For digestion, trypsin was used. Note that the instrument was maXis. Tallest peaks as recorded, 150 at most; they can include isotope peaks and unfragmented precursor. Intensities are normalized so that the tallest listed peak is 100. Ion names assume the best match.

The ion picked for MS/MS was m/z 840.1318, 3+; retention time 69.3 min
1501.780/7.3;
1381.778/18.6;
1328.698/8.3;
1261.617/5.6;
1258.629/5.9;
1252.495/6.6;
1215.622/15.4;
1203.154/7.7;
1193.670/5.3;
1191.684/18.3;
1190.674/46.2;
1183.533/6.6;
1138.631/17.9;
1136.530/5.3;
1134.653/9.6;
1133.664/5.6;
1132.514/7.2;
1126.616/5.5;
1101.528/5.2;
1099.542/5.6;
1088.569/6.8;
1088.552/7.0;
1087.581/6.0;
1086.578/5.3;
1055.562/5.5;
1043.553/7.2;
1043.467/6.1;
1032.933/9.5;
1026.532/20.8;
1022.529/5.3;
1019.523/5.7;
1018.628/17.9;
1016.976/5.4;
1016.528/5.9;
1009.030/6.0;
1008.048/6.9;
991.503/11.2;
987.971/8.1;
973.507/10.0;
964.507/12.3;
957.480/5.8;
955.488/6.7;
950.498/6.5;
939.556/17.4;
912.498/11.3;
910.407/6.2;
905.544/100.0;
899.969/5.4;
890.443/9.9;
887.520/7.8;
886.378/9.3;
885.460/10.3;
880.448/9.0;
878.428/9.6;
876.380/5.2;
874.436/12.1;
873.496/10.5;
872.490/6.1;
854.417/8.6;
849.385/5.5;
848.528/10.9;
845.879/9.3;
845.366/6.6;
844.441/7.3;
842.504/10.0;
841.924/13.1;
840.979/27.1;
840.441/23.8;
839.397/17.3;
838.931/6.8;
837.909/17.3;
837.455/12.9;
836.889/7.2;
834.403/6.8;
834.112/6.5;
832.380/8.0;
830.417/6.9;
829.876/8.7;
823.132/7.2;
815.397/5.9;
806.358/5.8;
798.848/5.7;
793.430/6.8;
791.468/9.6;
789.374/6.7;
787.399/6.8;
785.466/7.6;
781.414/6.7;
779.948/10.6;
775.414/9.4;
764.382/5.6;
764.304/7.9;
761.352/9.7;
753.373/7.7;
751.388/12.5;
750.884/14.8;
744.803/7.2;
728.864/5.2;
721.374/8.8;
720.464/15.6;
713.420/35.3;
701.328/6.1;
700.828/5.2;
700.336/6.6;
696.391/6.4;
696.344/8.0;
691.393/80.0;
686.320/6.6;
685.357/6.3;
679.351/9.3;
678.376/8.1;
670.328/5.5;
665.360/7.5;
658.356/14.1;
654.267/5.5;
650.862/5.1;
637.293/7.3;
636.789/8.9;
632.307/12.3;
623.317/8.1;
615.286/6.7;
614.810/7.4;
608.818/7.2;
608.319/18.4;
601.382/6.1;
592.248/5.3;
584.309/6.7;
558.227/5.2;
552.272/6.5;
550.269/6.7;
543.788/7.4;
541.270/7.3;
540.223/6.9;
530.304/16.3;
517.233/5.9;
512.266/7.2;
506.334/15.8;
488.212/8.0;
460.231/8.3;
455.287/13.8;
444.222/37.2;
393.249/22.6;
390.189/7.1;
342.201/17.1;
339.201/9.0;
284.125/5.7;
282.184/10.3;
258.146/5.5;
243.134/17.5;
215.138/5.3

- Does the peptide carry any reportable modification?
  Yes, specifically oxidation on M9.

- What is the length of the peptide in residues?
  22 residues.

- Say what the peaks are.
  - a2, 215.138
- b2, 243.134
- b3, 342.201
- y3, 393.249
- b4, 455.287
- y4, 506.334
- b10²⁺, 608.319
- b10²⁺ M+1, 608.818
- y6, 720.464
- b13²⁺, 750.884
- b13²⁺ M+1, 751.388
- y14-H2O²⁺, 781.414
- y7, 848.528
- b16²⁺, 899.969
- y8, 905.544
- b8, 939.556
- b17²⁺, 950.498
- y9, 1018.628
- b9, 1086.578
- b9 M+1, 1087.581
- y10, 1133.664
- y20²⁺, 1138.631
- y11, 1190.674
- y11 M+1, 1191.684
- y21²⁺, 1203.154
- b10, 1215.622
- b11, 1328.698

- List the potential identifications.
  IEVIKDQIM[+15.9949]ELGDIGQTIIFVK, confident
Likely interfering peptide: VSIPADLLQTIQNIR/2 at m/z 840.99, with y4 530.304, b7 696.391, y7 872.490, y12 1381.778